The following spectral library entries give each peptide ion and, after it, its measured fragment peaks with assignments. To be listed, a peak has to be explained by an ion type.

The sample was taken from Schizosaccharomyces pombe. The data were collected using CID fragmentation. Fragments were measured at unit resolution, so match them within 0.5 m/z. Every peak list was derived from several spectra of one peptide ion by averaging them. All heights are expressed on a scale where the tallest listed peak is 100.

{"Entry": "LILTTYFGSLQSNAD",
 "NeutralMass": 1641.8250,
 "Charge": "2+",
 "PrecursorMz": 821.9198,
 "peaks": [[647.30,22,"y6"],[687.30,26,"b6-H2O"],[705.30,53,"b6"],[734.50,13,"y7"],[791.30,57,"y8"],[909.60,18,"b8"],[920.30,13,"y9-H2O"],[938.40,100,"y9"],[939.30,21,"y9 M+1"],[1101.40,39,"y10"],[1102.50,13,"y10 M+1"],[1109.50,17,"b10"],[1202.30,27,"y11"],[1237.50,34,"b11"],[1238.50,14,"b11 M+1"],[1303.60,31,"y12"],[1438.60,14,"b13"]]}
Probability correct: 0.99